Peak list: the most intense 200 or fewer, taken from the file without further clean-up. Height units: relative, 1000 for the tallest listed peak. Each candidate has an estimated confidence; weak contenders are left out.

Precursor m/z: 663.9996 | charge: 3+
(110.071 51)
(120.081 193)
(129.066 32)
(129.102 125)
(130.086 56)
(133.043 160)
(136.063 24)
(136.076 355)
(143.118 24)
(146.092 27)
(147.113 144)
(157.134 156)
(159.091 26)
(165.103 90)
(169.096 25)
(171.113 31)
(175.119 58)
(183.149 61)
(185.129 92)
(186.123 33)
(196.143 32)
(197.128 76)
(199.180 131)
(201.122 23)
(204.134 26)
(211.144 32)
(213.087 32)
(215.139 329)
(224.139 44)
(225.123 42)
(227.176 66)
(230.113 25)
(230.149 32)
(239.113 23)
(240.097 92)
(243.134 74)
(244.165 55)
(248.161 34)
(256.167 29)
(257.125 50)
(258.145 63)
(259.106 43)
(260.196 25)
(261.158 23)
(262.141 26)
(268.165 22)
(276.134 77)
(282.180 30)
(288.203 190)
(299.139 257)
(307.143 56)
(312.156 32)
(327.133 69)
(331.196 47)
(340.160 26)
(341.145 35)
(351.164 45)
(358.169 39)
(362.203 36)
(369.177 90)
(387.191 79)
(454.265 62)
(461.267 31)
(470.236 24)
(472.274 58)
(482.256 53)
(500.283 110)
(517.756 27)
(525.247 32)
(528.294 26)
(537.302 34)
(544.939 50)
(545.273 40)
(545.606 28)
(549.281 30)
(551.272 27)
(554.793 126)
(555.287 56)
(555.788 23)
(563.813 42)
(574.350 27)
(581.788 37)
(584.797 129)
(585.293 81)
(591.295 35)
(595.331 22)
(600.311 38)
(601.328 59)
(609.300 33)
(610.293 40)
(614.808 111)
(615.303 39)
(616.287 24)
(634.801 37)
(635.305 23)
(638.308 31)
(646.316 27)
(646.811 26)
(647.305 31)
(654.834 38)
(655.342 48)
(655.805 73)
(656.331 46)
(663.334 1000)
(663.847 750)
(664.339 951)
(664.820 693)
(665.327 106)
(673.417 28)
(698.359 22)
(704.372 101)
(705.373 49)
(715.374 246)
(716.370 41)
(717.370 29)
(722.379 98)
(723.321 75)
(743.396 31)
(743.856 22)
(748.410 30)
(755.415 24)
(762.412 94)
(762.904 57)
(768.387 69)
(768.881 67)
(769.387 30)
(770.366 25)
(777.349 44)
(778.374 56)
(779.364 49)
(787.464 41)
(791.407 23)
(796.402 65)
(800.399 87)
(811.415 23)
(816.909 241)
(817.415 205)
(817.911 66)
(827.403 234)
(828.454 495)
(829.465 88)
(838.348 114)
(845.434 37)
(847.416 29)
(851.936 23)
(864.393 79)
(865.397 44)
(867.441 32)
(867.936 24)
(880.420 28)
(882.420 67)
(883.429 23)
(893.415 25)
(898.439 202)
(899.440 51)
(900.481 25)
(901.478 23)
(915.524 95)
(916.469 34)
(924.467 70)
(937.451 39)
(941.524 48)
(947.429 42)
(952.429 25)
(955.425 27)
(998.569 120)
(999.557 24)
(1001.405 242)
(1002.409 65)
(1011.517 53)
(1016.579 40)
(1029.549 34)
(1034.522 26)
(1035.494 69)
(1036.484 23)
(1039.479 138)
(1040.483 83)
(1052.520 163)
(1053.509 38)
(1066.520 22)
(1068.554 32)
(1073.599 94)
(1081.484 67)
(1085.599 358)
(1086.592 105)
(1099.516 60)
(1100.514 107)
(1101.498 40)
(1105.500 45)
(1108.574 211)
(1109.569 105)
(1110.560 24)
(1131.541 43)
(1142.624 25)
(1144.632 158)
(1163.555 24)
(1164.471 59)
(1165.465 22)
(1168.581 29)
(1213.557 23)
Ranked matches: {"QQTPPGLC[Carbamidomethyl]PLAGNSVHADK": 0.99}
Mass error: +1.6 ppm
Matched intensity: 21%
Bonds covered: 14 of 18
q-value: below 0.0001
Protein match: Oligoribonuclease, mitochondrial (Rexo2, Q9D8S4)
Observed mass: 1988.977 Da
Annotation:
ion	m/z
y(1)	147.11
y(2)	262.14
y(4)	470.24
y(6)	656.33
y(7)	770.37
y(8)	827.40
y(9)	898.44
y(10)	1011.52
y(11)	1108.57
y(11)(2+)	554.79
y(12)(2+)	634.80
y(15)(2+)	768.39
y(16)(2+)	816.91
y(16)(3+)	544.94
y(17)(2+)	867.44
b(2)	257.13
b(3)	358.17
b(6)	609.30
b(7)	722.38
b(8)	882.42
y(1)-H2O	129.10
y(1)-NH3	130.09
y(9)-H2O	880.42
b(2)-H2O	239.11
b(2)-NH3	240.10
b(3)-H2O	340.16
b(3)-NH3	341.15
b(6)-H2O	591.30
b(7)-H2O	704.37
b(8)-H2O	864.39
int(GNS)	259.11
int(PGL)	268.17
int(PLA)	282.18
int(PPGLC[Carbamidomethyl])	525.25
Imm-H	110.07
Imm-C(cam)	133.04
y(16)(3+)+i	545.27
y(16)(3+)+2i	545.61
y(12)(2+)+i	635.31
b(7)-H2O+i	705.37
y(16)(2+)+i	817.42
y(16)(2+)+2i	817.91
b(8)-H2O+i	865.40
y(17)(2+)+i	867.94
b(8)+i	883.43
y(9)+i	899.44
y(11)+i	1109.57
Likely co-fragmented peptide: AIAGTGANVIVTGGK (2+, m/z 664.88): b(2) 185.13, y(2) 204.13, b(3) 256.17, y(3) 261.16, y(4) 362.20, y(8) 787.46, y(10) 915.52, y(11) 1016.58, y(12) 1073.60, y(13) 1144.63

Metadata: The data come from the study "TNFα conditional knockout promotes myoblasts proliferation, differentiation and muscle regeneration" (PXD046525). Taxon: Mus musculus. Enzymatic digestion was performed using trypsin. Instrument and fragmentation method: Orbitrap Exploris 480, HCD.